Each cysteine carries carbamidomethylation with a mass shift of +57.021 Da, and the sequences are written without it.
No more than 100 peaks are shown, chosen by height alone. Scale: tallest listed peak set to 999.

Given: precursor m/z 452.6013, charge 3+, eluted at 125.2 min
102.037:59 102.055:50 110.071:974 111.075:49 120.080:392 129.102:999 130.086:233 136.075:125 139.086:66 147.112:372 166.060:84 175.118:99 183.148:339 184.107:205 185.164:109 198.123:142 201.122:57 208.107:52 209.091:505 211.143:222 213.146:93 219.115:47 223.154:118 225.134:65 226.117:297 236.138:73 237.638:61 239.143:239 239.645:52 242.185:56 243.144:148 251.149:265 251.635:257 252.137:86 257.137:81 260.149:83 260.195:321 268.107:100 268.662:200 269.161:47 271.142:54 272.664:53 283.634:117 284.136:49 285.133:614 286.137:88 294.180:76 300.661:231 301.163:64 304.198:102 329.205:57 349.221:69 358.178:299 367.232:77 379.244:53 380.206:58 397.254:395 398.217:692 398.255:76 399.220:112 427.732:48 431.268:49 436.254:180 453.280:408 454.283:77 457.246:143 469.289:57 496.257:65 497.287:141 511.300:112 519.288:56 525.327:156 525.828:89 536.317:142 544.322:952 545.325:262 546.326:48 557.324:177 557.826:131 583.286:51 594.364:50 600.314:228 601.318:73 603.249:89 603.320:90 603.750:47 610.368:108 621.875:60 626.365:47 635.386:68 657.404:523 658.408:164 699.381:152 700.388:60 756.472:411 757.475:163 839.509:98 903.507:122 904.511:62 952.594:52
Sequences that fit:
- NKPLM(ox)VIFHLK | confident, 99%
Monoisotopic mass: 1354.7795 Da
Intensity explained: 73%
Backbone bonds with an ion: 8 of 10
Species: Sparus aurata
Observed mass: 1354.782 Da
Residues whose order the peaks leave open: N1-K2, P3-L4
Peaks accounted for: y1+ (147.112), y2+ (260.195), y3+ (397.254), y4+ (544.322), y4++ (272.664), y5+ (657.404), y5++ (329.205), y6+ (756.472), y7+ (903.507), y9++ (557.324), b2+ (243.144), b5+ (600.314), b5++ (300.661), b6+ (699.381), y1-H2O+ (129.102), y1-NH3+ (130.086), y2-H2O+ (242.185), y3-H2O+ (379.244), y7-CH4SO+ (839.509), y8-CH4SO+ (952.594), y9-CH4SO++ (525.327), b2-H2O+ (225.134), b2-NH3+ (226.117), b4-NH3+ (436.254), b5-CH4SO+ (536.317), b5-NH3+ (583.286), b6-CH4SO+ (635.386), p-CH4SO+++ (431.268), internal PL-CO (183.148), internal PL (211.143), internal HL-CO (223.154), internal HL (251.149), internal FH-CO (257.137), internal FH (285.133), internal PLM(ox) (358.178), internal IFH (398.217), internal PLM(ox)V (457.246), internal VIFH (497.287), internal IFHL (511.300), immonium H (110.071), immonium F (120.080), immonium H M+1 (111.075), internal FH M+1 (286.137), b5++ M+1 (301.163), y3+ M+1 (398.255), internal IFH M+1 (399.220), y9-CH4SO++ M+1 (525.828), y4+ M+1 (545.325), y4+ M+2 (546.326), y9++ M+1 (557.826), b5+ M+1 (601.318), y5+ M+1 (658.408), b6+ M+1 (700.388), y6+ M+1 (757.475), y7+ M+1 (904.511)

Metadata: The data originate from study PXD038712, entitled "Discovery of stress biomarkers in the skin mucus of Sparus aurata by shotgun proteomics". The origin of the sample is Sparus aurata. The sample: material: skin mucus; treatment: hypoxia. Digest: trypsin. The instrument was Q Exactive.